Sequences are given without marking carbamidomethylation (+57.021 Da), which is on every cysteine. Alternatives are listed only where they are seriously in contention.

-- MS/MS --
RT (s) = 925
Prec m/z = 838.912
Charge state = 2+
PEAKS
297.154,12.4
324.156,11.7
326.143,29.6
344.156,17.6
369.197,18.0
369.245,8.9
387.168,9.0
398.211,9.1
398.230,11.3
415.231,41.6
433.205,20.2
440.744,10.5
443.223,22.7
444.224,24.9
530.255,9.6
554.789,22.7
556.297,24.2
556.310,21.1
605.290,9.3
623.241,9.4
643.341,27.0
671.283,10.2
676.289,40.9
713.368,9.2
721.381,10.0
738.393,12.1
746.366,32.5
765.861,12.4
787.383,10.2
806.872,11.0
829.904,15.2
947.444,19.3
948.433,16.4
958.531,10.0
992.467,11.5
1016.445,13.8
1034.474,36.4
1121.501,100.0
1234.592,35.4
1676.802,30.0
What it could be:
#1 NATGVISSASLNEGNDK (confidence 99%)
Modified residues: none
Calculated monoisotopic mass: 1675.8013 Da
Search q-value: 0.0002
Measured neutral mass: 1675.809 Da
Stretches of unproven order: N1-A2, T3-G4, A9-L11, N12-E13, G14-K17
Annotation: 326.14 -> b4-18, 344.16 -> b4, 415.23 -> a5, 433.21 -> y4, 443.22 -> b5, 556.31 -> b6, 643.34 -> b7, 676.29 -> y6, 746.37 -> y15^2+, 829.90 -> parent-18^2+, 947.44 -> y9, 1034.47 -> y10, 1121.50 -> y11, 1234.59 -> y12, 1676.80 -> parent

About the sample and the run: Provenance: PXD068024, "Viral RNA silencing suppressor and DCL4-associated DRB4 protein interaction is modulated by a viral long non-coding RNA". The sample derives from Nicotiana benthamiana. Sample conditions: material: leaf; treatment: TurboID-EYFP-p14 (bait); extract: streptavidin enrichment of biotinylated proteins; dose: 200 µM biotin; time: 40 h post-infiltration plus 6 h biotin; method: timsTOF Pro 2, DDA. Digestion of the proteins employed trypsin.